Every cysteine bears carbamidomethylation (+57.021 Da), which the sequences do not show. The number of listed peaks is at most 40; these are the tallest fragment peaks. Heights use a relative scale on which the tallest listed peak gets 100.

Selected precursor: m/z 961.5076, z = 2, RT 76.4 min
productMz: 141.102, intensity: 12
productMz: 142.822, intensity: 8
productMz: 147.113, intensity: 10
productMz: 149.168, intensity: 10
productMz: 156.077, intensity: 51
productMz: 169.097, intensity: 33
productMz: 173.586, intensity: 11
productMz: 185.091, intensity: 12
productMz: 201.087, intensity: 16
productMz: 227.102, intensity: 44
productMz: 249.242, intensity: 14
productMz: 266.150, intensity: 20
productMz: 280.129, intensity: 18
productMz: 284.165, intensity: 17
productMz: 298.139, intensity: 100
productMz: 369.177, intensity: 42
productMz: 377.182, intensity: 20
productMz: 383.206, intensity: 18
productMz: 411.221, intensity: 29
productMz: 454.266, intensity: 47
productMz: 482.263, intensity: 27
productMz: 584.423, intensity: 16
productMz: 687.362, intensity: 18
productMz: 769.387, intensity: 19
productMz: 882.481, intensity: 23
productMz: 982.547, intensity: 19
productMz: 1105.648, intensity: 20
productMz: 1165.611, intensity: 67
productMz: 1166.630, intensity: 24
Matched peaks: b3 298.139, y12 1165.611, y1 156.077, a5 454.266, internal-PE 227.102, b4 369.177, b2 169.097, internal-PEAL 411.221, b5 482.263, y9 882.481, y8 769.387, b3-H2O 280.129, y4 383.206, internal-EA 201.087, internal-PS 185.091, a2 141.102
Peptide: APEALFQPSVLGLESGGIH, probability 99%
Modified residues: none | Molecular formula: C87H136N22O27 | Calculated mass: 1920.9945 Da | Species: Madurella mycetomatis | Stretches of unproven order: A1-P2, F6-Q7, P8-V10, G12-S15, G16-I18

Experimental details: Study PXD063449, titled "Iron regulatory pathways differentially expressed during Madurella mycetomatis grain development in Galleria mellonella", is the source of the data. The sample was sourced from Madurella mycetomatis. Sample conditions: strain: MM55; material: mycelia; treatment: iron limitation; time: 7 days; medium: iron-deplete yeast nitrogen base with glucose and glutamine, pH 6.5; extract: SDS lysate, FASP tryptic digest. Enzymatic digestion was performed using trypsin. Instrument: Q Exactive; fragmentation: HCD.